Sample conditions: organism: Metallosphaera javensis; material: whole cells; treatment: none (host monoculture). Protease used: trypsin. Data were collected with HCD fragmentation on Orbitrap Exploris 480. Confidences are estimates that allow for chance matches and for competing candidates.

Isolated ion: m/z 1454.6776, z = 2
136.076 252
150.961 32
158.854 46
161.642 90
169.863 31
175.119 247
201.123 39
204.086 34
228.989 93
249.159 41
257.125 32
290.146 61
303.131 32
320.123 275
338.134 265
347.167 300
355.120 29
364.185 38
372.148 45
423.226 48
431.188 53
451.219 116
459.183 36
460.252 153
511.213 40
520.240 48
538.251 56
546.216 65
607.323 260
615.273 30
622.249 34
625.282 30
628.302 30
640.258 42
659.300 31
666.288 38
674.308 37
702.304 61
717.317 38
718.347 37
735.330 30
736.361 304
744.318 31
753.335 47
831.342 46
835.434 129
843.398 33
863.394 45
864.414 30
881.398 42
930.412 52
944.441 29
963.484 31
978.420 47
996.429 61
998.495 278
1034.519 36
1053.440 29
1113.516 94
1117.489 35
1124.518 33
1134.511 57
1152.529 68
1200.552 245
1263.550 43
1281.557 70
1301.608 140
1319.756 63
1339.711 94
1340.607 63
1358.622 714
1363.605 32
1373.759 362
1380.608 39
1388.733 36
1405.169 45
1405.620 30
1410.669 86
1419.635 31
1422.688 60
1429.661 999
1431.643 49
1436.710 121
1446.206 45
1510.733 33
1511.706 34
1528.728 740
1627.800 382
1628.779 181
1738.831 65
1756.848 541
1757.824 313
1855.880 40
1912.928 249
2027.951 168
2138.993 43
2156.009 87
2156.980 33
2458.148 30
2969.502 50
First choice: SSYISSQQDGVEVVAGTSDYVEFLGDR (0.99)
Monoisotopic mass: 2907.3410 Da
Bond coverage: 24 of 26
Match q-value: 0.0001
Observed mass: 2907.341 Da
Peaks accounted for:
  175.119 y1 +R
  290.146 y2 +D
  347.167 y3 +G
  460.252 y4 +L
  607.323 y5 +F
  736.361 y6 +E
  835.434 y7 +V
  998.495 y8 +Y
  1113.516 y9 +D
  1200.552 y10 +S
  1301.608 y11 +T
  1358.622 y12 +G
  1429.661 y13 +A
  1528.728 y14 +V
  1627.800 y15 +V
  1756.848 y16 +E
  1912.928 y18 +GV
  2027.951 y19 +D
  2156.009 y20 +Q
  2458.148 y23 +SSQ
  338.134 b3 +SSY
  451.219 b4 +I
  538.251 b5 +S
  625.282 b6 +S
  753.335 b7 +Q
  881.398 b8 +Q
  996.429 b9 +D
  1053.440 b10 +G
  1152.529 b11 +V
  1281.557 b12 +E
  718.347 y6-H2O
  1340.607 y12-H2O
  1510.733 y14-H2O
  1511.706 y14-NH3
  1738.831 y16-H2O
  2138.993 y20-NH3
  320.123 b3-H2O
  520.240 b5-H2O
  735.330 b7-H2O
  863.394 b8-H2O
  978.420 b9-H2O
  1134.511 b11-H2O
  1263.550 b12-H2O
  1363.605 b13-NH3
  423.226 a4
  1124.518 a11
  201.123 int IS
  257.125 int QQ
  303.131 int SSQ
  364.185 int SYI
  372.148 int QQD
  431.188 int SSQQ
  459.183 int SQQD
  136.076 Imm-Y